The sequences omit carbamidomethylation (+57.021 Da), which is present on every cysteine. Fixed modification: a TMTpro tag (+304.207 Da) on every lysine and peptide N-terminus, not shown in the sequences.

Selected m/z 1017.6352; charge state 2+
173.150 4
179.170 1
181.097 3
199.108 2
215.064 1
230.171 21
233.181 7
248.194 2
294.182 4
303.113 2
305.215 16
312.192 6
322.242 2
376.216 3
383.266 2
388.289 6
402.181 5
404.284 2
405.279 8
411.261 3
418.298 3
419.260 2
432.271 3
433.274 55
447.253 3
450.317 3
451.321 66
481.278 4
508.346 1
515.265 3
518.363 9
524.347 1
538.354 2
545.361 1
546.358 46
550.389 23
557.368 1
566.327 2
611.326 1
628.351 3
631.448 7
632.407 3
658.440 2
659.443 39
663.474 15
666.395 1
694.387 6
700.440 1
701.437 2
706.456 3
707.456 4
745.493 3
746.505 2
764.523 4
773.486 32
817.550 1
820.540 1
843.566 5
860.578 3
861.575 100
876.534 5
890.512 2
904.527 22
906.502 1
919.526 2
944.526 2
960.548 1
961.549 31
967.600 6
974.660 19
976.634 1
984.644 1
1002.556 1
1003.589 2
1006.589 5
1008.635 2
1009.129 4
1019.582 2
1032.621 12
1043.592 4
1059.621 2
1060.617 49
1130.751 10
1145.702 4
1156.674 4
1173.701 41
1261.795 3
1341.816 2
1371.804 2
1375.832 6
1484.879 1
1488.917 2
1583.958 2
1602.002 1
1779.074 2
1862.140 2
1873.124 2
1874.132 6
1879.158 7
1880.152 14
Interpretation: QLINMGVIPTLVK
ID confidence: high
PTMs: only the fixed ones
Molecular formula: C81[13C]14H166N18[15N]4O23S
Monoisotopic mass: 2033.2568 Da
Matched intensity: 80%
Species: Homo sapiens
Precursor neutral mass: 2033.256 Da
Specificity: one end was not made by the enzyme
Residues the ladder does not order: none
Peak assignments: y1 451.321 | y2 550.389 | y3 663.474 | y4 764.523 | y5 861.575 | y6 974.660 | y8 1130.751 | y9 1261.795 | y10 1375.832 | y11 1488.917 | y12 1602.002 | b1 433.274 | b2 546.358 | b3 659.443 | b4 773.486 | b5 904.527 | b6 961.549 | b7 1060.617 | b8 1173.701 | b10 1371.804 | b11 1484.879 | b12 1583.958 | y4-H2O 746.505 | y5-H2O 843.566 | y8-NH3(2+) 557.368 | b6-NH3 944.526 | b7-NH3 1043.592 | b8-NH3 1156.674 | a1 405.279 | a2 518.363 | a3 631.448 | a4 745.493 | a5 876.534 | a7 1032.621 | a8 1145.702 | precursor-H2O(2+) 1008.635 | precursor-NH3(2+) 1009.129 | internal-PT-H2O 181.097 | internal-PT 199.108 | internal-IPT-H2O 294.182 | internal-NMG 303.113 | internal-IPT 312.192 | internal-NMGV 402.181 | internal-VIPT 411.261 | tag ion 305.215

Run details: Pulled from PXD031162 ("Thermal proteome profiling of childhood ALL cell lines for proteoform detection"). Source species: Homo sapiens. Protease for the digest: trypsin. Run on Q Exactive HF, fragmented with HCD.